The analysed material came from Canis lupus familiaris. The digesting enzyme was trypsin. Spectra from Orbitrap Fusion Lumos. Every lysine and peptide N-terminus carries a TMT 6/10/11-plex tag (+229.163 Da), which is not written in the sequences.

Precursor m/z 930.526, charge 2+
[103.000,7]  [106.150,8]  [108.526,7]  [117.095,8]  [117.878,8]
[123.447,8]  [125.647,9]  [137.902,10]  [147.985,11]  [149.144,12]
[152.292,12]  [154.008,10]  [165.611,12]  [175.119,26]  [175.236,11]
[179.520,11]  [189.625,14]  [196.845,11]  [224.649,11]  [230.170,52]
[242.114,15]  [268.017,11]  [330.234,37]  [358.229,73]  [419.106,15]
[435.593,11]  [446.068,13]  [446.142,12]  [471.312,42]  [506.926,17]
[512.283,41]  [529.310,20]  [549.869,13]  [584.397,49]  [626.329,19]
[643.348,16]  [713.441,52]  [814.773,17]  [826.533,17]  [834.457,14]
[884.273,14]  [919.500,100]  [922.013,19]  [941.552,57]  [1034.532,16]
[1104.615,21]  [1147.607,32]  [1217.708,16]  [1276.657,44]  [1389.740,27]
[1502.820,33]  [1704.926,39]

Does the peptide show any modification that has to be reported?
No modification to report.

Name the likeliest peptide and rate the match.
* QLIELDYLNPGSIR (99%)

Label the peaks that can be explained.
919.500 y8+; 358.229 b1+; 941.552 b6+; 713.441 b4+; 230.170 whole tag; 584.397 b3+; 1276.657 y11+; 471.312 b2+; 512.283 y5-NH3+; 330.234 a1+; 1502.820 y13+; 1147.607 y10+; 1389.740 y12+; 175.119 y1+; 1104.615 b7+; 529.310 y5+; 626.329 y6-NH3+; 922.013 precursor-NH3++; 826.533 b5+; 1034.532 y9+; 1217.708 b8+; 643.348 y6+; 242.114 int PGS

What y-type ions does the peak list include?
y1, y5, y6, y8, y9, y10, y11, y12 and y13.

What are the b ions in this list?
b1, b2, b3, b4, b5, b6, b7 and b8.

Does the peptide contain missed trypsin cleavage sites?
None were missed.

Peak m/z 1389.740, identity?
m/z 1389.740 is identified as y12+, representing the last 12 residues (IELDYLNPGSIR), charge 1+.